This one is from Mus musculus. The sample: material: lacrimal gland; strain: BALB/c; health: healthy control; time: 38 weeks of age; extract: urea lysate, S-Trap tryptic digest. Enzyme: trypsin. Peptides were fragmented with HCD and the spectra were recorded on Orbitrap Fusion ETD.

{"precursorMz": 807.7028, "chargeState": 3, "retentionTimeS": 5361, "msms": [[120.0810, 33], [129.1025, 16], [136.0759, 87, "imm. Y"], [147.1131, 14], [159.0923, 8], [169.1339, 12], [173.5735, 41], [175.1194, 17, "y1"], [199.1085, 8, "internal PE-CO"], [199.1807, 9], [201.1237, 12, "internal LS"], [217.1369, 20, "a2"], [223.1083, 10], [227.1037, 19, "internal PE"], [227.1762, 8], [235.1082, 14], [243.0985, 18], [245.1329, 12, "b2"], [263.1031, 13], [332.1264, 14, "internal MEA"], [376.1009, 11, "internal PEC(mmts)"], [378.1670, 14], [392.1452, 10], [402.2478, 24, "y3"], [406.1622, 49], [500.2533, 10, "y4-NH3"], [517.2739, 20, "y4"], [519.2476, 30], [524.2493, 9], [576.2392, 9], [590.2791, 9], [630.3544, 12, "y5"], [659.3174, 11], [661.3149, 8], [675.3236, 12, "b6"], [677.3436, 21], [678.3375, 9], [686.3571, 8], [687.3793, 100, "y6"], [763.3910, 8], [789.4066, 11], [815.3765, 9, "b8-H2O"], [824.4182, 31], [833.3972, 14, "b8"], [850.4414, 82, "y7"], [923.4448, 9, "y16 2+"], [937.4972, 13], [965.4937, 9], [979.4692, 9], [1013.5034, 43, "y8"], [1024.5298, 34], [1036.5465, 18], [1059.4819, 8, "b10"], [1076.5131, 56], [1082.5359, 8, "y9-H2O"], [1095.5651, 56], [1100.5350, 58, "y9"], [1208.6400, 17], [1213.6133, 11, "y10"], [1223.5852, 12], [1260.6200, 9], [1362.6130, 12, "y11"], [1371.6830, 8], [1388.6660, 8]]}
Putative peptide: IMEAMVASPEC(mmts)LSYYGLDNIR
Probability correct: 99%
Molecular formula: C104H165N25O33S4; Intensity explained: 48%; Bond coverage: 14 of 20; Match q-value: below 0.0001